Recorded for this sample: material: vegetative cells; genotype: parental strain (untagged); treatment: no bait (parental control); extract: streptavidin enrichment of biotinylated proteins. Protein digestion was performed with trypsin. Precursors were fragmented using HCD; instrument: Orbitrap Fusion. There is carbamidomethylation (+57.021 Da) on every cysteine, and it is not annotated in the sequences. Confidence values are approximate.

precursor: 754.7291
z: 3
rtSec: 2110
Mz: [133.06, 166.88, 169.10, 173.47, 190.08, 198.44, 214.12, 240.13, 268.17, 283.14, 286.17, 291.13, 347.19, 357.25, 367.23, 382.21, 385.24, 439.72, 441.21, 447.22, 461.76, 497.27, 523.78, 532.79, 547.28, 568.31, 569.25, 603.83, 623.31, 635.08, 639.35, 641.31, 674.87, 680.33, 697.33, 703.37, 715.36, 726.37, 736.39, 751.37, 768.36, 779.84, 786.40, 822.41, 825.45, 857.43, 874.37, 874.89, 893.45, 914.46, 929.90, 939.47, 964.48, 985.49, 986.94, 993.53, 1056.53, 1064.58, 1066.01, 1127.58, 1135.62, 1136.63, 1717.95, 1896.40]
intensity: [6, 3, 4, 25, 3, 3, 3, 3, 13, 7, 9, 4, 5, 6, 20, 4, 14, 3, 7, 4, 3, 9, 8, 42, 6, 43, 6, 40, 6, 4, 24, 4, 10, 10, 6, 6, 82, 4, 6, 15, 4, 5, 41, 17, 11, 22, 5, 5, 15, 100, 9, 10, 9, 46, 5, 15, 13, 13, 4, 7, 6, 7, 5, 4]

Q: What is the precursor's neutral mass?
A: Subtract 1.00728 from the m/z and multiply the result by 3: 2261.165 Da.

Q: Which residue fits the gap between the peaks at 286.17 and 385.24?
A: The observed gap, 99.07, agrees with the residue mass of valine (V), 99.07.

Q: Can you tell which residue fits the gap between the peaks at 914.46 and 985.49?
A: The spacing comes out at 71.03. That corresponds to alanine (A), residue mass 71.04.

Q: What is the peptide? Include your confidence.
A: LATVPSGGAAPAAAAAAGAAPAAEEAK
Confidence in the match: near certain, 99%

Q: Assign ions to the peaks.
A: int. AP (169.10), int. AAA (214.12), b3-18 (268.17), b3 (286.17), y3 (347.19), a4 (357.25), b4-18 (367.23), int. PAAAA (382.21), b4 (385.24), int. PSGGAA (441.21), y5 (547.28), y7 (715.36), b9-18 (736.39), y8 (786.40), b10 (825.45), y9 (857.43), y10 (914.46), y23(2+) (939.47), y11 (985.49), b12 (993.53), y12 (1056.53), b13 (1064.58), y13 (1127.58), b14 (1135.62)

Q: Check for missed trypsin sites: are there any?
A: None were missed.

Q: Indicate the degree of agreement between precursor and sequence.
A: With a calculated m/z of 754.7290, the error comes to +0.1 ppm.

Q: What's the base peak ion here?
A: The ion y10 gives the peak at m/z 914.46; it corresponds to the last 10 residues (GAAPAAEEAK), charge 1+.

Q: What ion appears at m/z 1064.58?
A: The identity of the m/z 1064.58 peak is b13: the first 13 residues (LATVPSGGAAPAA), charge 1+.